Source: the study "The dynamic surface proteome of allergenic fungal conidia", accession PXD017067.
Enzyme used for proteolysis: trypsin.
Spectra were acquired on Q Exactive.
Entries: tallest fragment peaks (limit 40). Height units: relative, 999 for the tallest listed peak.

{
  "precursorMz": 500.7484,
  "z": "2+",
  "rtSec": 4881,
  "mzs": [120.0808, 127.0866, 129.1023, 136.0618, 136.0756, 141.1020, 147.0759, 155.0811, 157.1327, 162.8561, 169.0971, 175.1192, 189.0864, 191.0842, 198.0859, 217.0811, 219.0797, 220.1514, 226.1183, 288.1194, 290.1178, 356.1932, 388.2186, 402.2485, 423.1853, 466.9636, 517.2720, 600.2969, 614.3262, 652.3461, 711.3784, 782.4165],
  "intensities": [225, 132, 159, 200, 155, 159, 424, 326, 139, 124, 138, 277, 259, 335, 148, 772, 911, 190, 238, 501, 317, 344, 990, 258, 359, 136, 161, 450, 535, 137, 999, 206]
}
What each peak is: 175.1192: y1, 402.2485: y3, 517.2720: y4, 614.3262: y5, 711.3784: y6, 356.1932: y6 2+, 782.4165: y7, 219.0797: b2, 290.1178: b3, 155.0811: b2-CH4SO, 226.1183: b3-CH4SO, 191.0842: a2, 141.1020: internal-AP-CO, 169.0971: internal-AP
Shortlist:
  M[Oxidation]AAPPDNLR	0.99
Chemical formula: C41H69N13O14S
Calculated mass: 999.4808 Da
Precursor mass error: +1.5 ppm
Intensity explained: 49%
From protein: chitinase (AFUA_3G07160, A4D9F7)
Order taken from the database: M1-A2, N7-L8